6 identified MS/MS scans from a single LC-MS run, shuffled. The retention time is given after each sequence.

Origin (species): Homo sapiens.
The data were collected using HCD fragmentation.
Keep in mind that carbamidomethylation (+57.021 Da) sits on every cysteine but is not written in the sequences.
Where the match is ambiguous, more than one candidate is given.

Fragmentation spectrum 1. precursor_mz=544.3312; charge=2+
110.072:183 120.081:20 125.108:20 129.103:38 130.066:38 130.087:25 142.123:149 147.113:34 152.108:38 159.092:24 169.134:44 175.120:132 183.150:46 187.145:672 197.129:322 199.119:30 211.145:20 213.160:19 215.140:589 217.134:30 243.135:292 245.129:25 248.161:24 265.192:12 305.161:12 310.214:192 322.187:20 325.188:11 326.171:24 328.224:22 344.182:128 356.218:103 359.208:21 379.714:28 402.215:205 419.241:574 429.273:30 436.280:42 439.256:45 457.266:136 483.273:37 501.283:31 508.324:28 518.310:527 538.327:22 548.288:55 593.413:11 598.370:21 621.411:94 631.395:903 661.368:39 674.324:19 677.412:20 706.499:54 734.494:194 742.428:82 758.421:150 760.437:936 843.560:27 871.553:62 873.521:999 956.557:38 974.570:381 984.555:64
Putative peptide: ITLEIVPFR
Estimated probability: 99%
What each peak is:
873.521	y7+
760.437	y6+
631.395	y5+
187.145	a2+
215.140	b2+
419.241	y3+
518.310	y4+
974.570	y8+
197.129	b2-H2O+
243.135	int(LE)
402.215	y3-NH3+
310.214	b3-H2O+
457.266	b4+
175.120	y1+
344.182	int(TLE)
356.218	int(LEI)
742.428	y6-H2O+
439.256	b4-H2O+
956.557	y8-H2O+
501.283	y4-NH3+
217.134	int(PF-CO)
429.273	a4+
245.129	int(PF)
326.171	int(TLE-H2O)
328.224	b3+
120.081	imm F
322.187	y2+
213.160	int(IV)
305.161	y2-NH3+
RT: 50.7 min

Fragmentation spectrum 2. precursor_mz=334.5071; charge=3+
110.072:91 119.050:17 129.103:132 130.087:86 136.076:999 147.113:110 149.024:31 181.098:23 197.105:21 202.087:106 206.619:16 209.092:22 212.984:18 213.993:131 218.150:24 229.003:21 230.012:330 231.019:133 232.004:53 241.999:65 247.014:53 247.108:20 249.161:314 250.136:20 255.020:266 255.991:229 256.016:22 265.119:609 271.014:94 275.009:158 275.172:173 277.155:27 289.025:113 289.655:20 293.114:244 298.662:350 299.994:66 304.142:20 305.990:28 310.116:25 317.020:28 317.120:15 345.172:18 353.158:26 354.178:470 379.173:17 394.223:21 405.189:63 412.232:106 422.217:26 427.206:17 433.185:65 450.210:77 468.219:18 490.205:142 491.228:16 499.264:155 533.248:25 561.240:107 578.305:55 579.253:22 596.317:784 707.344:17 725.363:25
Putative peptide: LYEPSHGAK
Estimated probability: 99%
What each peak is:
136.076	imm Y
596.317	y6+
265.119	int(YE-CO)
354.178	y7-H2O++
298.662	y6++
249.161	a2+
293.114	int(YE)
275.172	y3+
499.264	y5+
129.103	y1-H2O+
147.113	y1+
412.232	y4+
110.072	imm H
130.087	y1-NH3+
450.210	int(PSHGA)
578.305	y6-H2O+
277.155	b2+
353.158	int(SHGA)
725.363	y7+
218.150	y2+
394.223	y4-H2O+
250.136	y5++
289.655	y6-H2O++
379.173	int(PSHG)
707.344	y7-H2O+
206.619	y4++
RT: 24.1 min

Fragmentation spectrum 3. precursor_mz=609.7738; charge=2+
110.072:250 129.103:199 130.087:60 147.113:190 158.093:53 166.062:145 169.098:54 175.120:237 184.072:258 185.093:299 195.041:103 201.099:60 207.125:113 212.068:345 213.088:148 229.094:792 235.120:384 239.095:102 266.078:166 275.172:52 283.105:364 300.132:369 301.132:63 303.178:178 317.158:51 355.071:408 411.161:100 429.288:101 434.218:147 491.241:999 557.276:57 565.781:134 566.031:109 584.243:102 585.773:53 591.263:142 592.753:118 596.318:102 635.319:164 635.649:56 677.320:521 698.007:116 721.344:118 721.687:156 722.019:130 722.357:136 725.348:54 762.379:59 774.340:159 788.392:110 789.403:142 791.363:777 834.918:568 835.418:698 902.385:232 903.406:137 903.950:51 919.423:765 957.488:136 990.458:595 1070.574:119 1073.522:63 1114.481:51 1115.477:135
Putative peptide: NNAQNWGMQR
Estimated probability: 90%
What each peak is:
491.241	y4+
229.094	b2+
791.363	y6+
919.423	y7+
990.458	y8+
677.320	y5+
300.132	b3+
283.105	b3-NH3+
212.068	b2-NH3+
175.120	y1+
303.178	y2+
774.340	y6-NH3+
434.218	y3+
411.161	b4-NH3+
301.132	int(NW)
201.099	a2+
158.093	y1-NH3+
RT: 33.6 min

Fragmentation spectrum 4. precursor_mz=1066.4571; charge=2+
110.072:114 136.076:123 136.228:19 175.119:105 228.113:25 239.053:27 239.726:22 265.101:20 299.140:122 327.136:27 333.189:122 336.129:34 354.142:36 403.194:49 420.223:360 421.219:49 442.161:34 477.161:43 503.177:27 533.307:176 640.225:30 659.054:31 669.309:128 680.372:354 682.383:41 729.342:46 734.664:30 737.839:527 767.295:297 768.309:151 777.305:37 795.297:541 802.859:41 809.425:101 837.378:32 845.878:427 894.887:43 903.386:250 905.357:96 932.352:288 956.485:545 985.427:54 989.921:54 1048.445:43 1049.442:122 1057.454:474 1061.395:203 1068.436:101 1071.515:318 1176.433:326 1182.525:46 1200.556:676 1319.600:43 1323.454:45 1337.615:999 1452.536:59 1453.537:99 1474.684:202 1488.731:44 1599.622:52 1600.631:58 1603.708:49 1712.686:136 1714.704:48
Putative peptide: YYDSEHHEDFEFISGTR
Estimated probability: 99%
What each peak is:
1337.615	y11+
1200.556	y10+
956.485	y8+
795.297	b6+
737.839	y12++
1057.454	precursor-H2O++
845.878	y14++
420.223	y4+
680.372	y6+
1176.433	b9+
1071.515	y9+
767.295	a6+
932.352	b7+
903.386	y15++
1061.395	b8+
1474.684	y12+
533.307	y5+
1712.686	b13+
669.309	y11++
136.076	imm Y
299.140	a2+
333.189	y3+
110.072	imm H
175.119	y1+
809.425	y7+
1453.537	b11+ isotope
1452.536	b11+
1600.631	b12+ isotope
1599.622	b12+
1603.708	y13+
403.194	y4-NH3+
1182.525	y10-H2O+
894.887	y15-NH3++
1319.600	y11-H2O+
354.142	int(SEH)
442.161	b3+
336.129	int(SEH-H2O)
837.378	y14-NH3++
640.225	b5-H2O+
327.136	b2+
RT: 38.7 min

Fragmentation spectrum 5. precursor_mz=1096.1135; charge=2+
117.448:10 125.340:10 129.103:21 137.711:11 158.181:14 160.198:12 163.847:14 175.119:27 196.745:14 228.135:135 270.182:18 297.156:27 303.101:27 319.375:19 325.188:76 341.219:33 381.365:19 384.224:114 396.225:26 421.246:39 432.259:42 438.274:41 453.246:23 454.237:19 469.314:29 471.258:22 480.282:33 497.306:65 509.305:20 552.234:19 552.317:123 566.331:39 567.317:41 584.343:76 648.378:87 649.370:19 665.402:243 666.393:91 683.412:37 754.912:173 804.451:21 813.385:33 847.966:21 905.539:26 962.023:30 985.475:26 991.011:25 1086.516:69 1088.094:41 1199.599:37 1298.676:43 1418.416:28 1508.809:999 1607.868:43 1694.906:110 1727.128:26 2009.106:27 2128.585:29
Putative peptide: GVINLSVPIVLTATHEDKER
Estimated probability: 99%
What each peak is:
1508.809	y13+
665.402	b7-H2O+
754.912	y13++
228.135	int(IN)
384.224	b4+
1694.906	y15+
666.393	b7-NH3+
584.343	b6+
1086.516	y9+
497.306	b5+
1607.868	y14+
1298.676	y11+
432.259	y3+
567.317	b6-NH3+
566.331	b6-H2O+
683.412	b7+
1199.599	y10+
341.219	int(INL)
813.385	y6+
480.282	b5-NH3+
469.314	a5+
175.119	y1+
985.475	y8+
129.103	a2+
847.966	y15++
804.451	y14++
270.182	b3+
RT: 49.4 min

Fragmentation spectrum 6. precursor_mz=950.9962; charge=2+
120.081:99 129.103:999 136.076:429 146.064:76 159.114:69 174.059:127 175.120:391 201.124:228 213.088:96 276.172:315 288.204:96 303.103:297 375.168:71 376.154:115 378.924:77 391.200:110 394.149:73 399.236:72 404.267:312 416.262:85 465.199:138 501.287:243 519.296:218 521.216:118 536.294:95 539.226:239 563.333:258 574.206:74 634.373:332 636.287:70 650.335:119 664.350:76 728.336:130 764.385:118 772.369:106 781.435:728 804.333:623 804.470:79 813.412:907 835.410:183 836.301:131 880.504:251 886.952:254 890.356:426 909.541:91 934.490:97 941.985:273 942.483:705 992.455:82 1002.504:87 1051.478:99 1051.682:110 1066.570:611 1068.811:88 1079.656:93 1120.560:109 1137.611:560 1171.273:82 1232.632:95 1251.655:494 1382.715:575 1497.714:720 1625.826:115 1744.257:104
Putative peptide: KFKDMNADAVFAFQLR
Estimated probability: 99%
What each peak is:
813.412	y14++
781.435	y6+
1497.714	y13+
942.483	precursor-NH3++
1066.570	y9+
1382.715	y12+
1137.611	y10+
1251.655	y11+
175.120	y1+
634.373	y5+
276.172	b2+
404.267	b3+
941.985	precursor-H2O++
563.333	y4+
886.952	y15++
880.504	y7+
501.287	b4-H2O+
519.296	b4+
835.410	b7+
650.335	b5+
764.385	b6+
1625.826	y14+
391.200	int(FKD)
1120.560	b10+
120.081	imm F
288.204	y2+
416.262	y3+
399.236	y3-NH3+
375.168	int(KDM)
RT: 47.8 min